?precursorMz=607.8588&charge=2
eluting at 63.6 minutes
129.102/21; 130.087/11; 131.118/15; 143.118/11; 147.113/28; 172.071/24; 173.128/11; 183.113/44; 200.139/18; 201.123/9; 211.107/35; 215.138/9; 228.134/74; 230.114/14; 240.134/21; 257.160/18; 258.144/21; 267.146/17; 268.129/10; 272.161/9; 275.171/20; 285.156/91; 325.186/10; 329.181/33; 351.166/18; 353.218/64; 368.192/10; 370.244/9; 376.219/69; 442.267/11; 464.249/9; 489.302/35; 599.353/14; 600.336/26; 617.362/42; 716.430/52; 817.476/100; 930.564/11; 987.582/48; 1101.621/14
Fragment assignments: 129.102 [y(1)-H2O]; 130.087 [y(1)-NH3]; 147.113 [y(1)]; 172.071 [internal NG]; 173.128 [internal TV-CO]; 183.113 [internal TV-H2O]; 200.139 [a(2)]; 201.123 [internal TV]; 211.107 [b(2)-NH3]; 215.138 [internal LT]; 228.134 [b(2)]; 230.114 [internal TQ]; 257.160 [a(3)]; 258.144 [y(2)-NH3]; 267.146 [b(3)-H2O]; 268.129 [b(3)-NH3]; 272.161 [internal GLT]; 275.171 [y(2)]; 285.156 [b(3)]; 329.181 [internal TVQ]; 376.219 [y(3)]; 442.267 [internal LTVQ]; 489.302 [y(4)]; 600.336 [y(5)-NH3]; 617.362 [y(5)]; 716.430 [y(6)]; 817.476 [y(7)]; 930.564 [y(8)]; 987.582 [y(9)]; 1101.621 [y(10)]
Call: LNGLTVQITQK [near certain]
Modifications: none | Chemical formula: C53H95N15O17 | Theoretical neutral mass: 1213.7030 Da | Protein match: Large ribosomal subunit protein bL9 (rplI, Q1LLX1) | Residues: 72-82 | Taxon: Cupriavidus metallidurans | Neutral mass: 1213.703 Da | Stretches of unproven order: none

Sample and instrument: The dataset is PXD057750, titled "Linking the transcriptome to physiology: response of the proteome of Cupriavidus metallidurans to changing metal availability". Species sampled: Cupriavidus metallidurans CH34. Recorded for this sample: medium: Tris-buffered mineral salt medium with sodium gluconate. The protein sample was treated with trypsin for digestion. Instrument used: Orbitrap Exploris 480. Fragmentation used: HCD.